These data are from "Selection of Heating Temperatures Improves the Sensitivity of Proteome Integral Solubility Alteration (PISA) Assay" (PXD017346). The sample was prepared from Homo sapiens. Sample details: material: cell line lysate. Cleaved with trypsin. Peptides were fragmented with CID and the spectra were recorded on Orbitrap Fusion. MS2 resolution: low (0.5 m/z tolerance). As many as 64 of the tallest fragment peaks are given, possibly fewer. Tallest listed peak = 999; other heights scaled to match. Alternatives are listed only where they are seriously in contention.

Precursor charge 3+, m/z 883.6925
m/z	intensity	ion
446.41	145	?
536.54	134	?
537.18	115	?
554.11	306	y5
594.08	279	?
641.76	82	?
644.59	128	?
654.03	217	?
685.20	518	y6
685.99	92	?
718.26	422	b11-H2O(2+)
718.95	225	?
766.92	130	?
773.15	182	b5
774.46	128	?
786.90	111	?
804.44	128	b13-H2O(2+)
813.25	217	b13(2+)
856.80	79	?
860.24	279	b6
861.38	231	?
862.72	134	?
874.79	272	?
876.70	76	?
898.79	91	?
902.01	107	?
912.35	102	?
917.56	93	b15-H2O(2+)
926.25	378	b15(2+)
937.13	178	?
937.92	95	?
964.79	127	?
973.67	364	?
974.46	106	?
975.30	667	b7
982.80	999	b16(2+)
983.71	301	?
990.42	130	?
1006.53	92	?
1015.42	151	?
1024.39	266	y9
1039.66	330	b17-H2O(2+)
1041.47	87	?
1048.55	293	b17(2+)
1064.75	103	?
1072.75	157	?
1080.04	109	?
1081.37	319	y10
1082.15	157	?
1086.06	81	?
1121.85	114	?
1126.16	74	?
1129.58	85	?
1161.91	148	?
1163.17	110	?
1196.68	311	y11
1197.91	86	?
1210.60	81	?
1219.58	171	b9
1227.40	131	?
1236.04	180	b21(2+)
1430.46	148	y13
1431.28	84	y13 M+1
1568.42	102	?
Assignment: (tmt)-SEPDDSDPFSFDGPEIMGC(cam)TGC(cam) [very strong, 99%]
Chemical formula: C107[13C]4H162N25[15N]O43S3
Calculated mass: 2648.0556 Da
Error: +0.0 ppm
Bond coverage: 11 of 21
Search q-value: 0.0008
From protein: Nucleosome assembly protein 1-like 1 (NAP1L1, P55209)
Position in protein: 237-258
Organism: Homo sapiens
Precursor neutral mass: 2648.056 Da
Order taken from the database: S1-D5, P8-F9, S10-F11, P14-E15, G18-G21